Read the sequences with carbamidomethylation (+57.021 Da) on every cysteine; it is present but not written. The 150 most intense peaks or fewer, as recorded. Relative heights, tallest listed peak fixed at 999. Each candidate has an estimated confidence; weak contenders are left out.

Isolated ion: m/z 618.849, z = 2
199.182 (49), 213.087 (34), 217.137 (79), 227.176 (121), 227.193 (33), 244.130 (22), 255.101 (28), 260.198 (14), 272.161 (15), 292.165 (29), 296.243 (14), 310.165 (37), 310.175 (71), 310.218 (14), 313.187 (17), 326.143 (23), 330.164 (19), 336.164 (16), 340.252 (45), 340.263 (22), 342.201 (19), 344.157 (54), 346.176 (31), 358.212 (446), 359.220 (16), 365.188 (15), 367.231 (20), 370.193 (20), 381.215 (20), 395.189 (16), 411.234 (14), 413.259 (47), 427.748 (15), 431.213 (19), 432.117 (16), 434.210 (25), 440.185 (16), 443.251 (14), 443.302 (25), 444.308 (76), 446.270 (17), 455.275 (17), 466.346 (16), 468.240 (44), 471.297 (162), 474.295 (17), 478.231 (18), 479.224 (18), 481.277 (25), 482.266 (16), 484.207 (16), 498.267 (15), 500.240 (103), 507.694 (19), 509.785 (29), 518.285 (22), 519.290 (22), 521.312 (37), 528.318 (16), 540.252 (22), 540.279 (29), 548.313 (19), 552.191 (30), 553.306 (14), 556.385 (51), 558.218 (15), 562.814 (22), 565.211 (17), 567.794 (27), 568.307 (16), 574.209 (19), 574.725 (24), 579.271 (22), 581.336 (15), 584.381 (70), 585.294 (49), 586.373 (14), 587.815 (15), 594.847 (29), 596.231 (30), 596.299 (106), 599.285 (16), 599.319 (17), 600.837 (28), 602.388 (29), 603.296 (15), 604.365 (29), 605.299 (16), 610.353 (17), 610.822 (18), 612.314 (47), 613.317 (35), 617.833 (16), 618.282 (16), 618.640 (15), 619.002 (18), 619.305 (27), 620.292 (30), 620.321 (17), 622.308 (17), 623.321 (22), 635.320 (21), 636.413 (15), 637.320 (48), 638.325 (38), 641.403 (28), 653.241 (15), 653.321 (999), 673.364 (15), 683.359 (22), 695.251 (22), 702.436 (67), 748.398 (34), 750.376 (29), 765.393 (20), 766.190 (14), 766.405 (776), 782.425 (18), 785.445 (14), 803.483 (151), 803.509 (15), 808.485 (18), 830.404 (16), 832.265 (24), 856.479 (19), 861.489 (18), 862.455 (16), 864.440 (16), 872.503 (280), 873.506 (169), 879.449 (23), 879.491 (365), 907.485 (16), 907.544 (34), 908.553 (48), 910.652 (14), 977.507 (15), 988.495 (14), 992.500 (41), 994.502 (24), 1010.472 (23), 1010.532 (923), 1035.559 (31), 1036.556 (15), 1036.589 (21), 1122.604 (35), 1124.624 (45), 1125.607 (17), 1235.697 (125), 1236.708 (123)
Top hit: LLMLLGQSAYK (fairly confident, 90%)
Elemental formula: C57H97N13O15S; Intensity explained: 54%; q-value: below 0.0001; Species: Akkermansia muciniphila; Precursor neutral mass: 1235.683 Da
Identified fragments:
  653.321 y6
  1010.532 y9
  766.405 y7
  358.212 b3
  879.491 y8
  471.297 b4
  227.176 b2
  596.299 y5
  310.175 y2
  584.381 b5
  344.157 int GQSA
  556.385 a5
  199.182 a2
  468.240 y4
  748.398 y7-H2O
  292.165 y2-H2O
  641.403 b6
  443.302 a4
  579.271 y5-NH3
  635.320 y6-H2O
  381.215 y3
  856.479 b8
  861.489 y8-H2O
  862.455 y8-NH3
  553.306 y10-H2O 2+

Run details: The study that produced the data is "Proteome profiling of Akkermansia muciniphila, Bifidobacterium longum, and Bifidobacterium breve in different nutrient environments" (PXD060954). The sample is from Akkermansia muciniphila ATCC BAA-835. Experimental condition: strain: ATCC BAA-835; treatment: monoculture; medium: BHI base medium; material: cell pellet; time: 24 h. The digest was prepared with trypsin. Recorded on timsTOF Pro.